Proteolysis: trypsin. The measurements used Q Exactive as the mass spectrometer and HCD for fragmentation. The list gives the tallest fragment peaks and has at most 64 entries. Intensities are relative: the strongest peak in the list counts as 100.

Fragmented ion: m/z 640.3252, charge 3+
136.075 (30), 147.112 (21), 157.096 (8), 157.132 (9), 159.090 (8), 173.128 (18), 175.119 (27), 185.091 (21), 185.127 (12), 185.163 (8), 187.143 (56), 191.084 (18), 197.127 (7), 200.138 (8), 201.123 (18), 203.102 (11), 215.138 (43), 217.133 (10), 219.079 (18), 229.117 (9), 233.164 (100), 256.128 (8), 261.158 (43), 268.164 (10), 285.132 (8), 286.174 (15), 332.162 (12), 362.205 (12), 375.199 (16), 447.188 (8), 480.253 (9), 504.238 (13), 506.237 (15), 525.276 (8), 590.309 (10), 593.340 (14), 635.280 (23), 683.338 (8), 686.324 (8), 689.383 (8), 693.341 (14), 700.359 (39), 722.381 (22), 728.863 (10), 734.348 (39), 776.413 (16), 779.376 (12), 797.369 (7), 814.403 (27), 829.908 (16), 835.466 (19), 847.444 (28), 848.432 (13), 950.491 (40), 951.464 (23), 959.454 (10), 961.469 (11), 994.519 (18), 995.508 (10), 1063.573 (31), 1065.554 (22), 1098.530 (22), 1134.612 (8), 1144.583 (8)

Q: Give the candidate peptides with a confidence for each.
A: FLTTASSIFHNPVENNK (0.99)

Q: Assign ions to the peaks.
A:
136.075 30 n/a
147.112 21 y1
157.096 8 n/a
157.132 9 n/a
159.090 8 n/a
173.128 18 n/a
175.119 27 n/a
185.091 21 n/a
185.127 12 n/a
185.163 8 n/a
187.143 56 n/a
191.084 18 n/a
197.127 7 n/a
200.138 8 n/a
201.123 18 n/a
203.102 11 n/a
215.138 43 n/a
217.133 10 n/a
219.079 18 n/a
229.117 9 n/a
233.164 100 a2
256.128 8 n/a
261.158 43 b2
268.164 10 n/a
285.132 8 n/a
286.174 15 n/a
332.162 12 n/a
362.205 12 b3
375.199 16 y3
447.188 8 n/a
480.253 9 n/a
504.238 13 y4
506.237 15 n/a
525.276 8 n/a
590.309 10 n/a
593.340 14 n/a
635.280 23 n/a
683.338 8 y6-NH3
686.324 8 n/a
689.383 8 n/a
693.341 14 y12++
700.359 39 y6
722.381 22 n/a
728.863 10 y13++
734.348 39 n/a
776.413 16 n/a
779.376 12 y14++
797.369 7 y7-NH3
814.403 27 y7
829.908 16 b15++
835.466 19 n/a
847.444 28 n/a
848.432 13 n/a
950.491 40 b9-H2O
951.464 23 y8
959.454 10 n/a
961.469 11 n/a
994.519 18 n/a
995.508 10 n/a
1063.573 31 n/a
1065.554 22 n/a
1098.530 22 y9
1134.612 8 n/a
1144.583 8 n/a
Likely interfering peptide: EGMNIVEAMER, 2+, precursor 639.79. Ions: y1 175.119, y4 506.237, y5 635.280, y6 734.348, y8 961.469